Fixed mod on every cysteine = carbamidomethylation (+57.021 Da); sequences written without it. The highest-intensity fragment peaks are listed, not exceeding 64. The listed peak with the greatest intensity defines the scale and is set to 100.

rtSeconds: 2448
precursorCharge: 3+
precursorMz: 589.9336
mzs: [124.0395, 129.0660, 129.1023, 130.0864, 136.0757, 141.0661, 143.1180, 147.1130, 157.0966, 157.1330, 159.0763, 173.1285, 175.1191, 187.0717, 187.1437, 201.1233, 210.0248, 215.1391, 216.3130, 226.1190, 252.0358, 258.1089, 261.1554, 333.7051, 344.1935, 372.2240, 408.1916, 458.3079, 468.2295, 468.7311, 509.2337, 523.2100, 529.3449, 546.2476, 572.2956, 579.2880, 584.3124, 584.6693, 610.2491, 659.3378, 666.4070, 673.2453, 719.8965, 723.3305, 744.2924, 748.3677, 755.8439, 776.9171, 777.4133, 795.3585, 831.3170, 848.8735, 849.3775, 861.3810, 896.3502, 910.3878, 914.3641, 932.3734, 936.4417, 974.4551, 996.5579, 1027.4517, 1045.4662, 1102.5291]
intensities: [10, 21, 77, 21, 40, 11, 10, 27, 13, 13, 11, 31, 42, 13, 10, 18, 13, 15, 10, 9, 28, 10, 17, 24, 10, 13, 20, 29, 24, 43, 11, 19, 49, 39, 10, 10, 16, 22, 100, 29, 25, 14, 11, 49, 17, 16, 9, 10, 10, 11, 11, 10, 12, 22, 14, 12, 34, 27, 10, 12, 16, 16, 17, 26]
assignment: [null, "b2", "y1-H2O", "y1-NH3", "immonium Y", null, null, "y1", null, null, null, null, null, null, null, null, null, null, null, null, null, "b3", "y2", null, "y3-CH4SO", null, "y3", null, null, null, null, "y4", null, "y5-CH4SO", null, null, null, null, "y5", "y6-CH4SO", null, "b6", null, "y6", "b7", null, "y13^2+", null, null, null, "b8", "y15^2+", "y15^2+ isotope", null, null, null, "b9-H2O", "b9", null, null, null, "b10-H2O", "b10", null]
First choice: AGEYDHASTLLSDM(+15.99)NK
Confidence: confident, 99%
PTMs: oxidation on M14 | Calculated monoisotopic mass: 1766.7781 Da | Precursor error: +0.5 ppm | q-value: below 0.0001 | Organism: Ectocarpus siliculosus

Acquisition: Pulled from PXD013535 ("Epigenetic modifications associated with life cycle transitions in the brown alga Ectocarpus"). Taxonomy: Ectocarpus siliculosus. Sample conditions: strain: Ec32; material: histones from isolated nuclei; extract: acid-extracted histones, SDS-PAGE gel band, protease digest. The digesting enzyme was trypsin. Note that the data were acquired on Q Exactive HF-X with HCD fragmentation.